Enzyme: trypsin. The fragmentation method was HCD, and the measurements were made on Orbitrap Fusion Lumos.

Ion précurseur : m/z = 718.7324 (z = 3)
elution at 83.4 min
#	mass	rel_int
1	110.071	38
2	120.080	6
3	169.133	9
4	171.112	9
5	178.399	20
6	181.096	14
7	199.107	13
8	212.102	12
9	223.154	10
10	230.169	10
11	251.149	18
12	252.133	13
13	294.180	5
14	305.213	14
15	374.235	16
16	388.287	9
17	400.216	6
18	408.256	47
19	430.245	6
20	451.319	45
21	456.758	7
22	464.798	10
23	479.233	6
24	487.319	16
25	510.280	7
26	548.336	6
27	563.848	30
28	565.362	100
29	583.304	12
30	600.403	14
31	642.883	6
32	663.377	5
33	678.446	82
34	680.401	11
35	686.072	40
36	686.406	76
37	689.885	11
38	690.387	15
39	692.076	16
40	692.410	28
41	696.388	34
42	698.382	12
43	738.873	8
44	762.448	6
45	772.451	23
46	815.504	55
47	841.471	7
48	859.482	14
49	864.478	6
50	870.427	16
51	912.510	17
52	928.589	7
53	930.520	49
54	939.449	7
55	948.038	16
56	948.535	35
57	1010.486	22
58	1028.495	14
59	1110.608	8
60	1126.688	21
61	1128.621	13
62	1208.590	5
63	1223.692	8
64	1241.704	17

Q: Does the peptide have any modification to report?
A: Yes, the peptide bears a TMTpro tag on the N-terminus, phosphorylation on S1 and a TMTpro tag on K14.

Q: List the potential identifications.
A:
1. (tmtpro)-S(ph)LLGDSAPTLHLNK(tmtpro) (99%)

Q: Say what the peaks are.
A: 451.319 (y1) | 565.362 (y2) | 678.446 (y3) | 815.504 (y4) | 408.256 (y4++) | 928.589 (y5) | 464.798 (y5++) | 1126.688 (y7) | 563.848 (y7++) | 642.883 (y9++) | 698.382 (b3) | 870.427 (b5) | 1028.495 (b7) | 738.873 (b11++) | 548.336 (y2-NH3) | 487.319 (b2-H3PO4) | 600.403 (b3-H3PO4) | 772.451 (b5-H3PO4) | 859.482 (b6-H3PO4) | 939.449 (b6-H2O) | 930.520 (b7-H3PO4) | 1010.486 (b7-H2O) | 1128.621 (b9-H3PO4) | 1208.590 (b9-H2O) | 1241.704 (b10-H3PO4) | 689.885 (b11-H3PO4++) | 686.072 (prec-H3PO4+++) | 171.112 (internal LG) | 181.096 (internal PT-H2O) | 199.107 (internal PT) | 223.154 (internal LH-CO) | 251.149 (internal LH) | 110.071 (immonium H) | 305.213 (tag ion) | 686.406 (prec-H3PO4+++ 13C) | 690.387 (b11-H3PO4++ 13C)

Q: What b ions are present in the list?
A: b3, b5, b7 and b11.

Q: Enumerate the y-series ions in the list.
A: y1, y2, y3, y4, y5, y7 and y9.

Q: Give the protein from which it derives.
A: Arf-GAP domain and FG repeat-containing protein 1 (AGFG1, P52594), residues 162 to 175.

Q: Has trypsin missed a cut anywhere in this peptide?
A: It has none.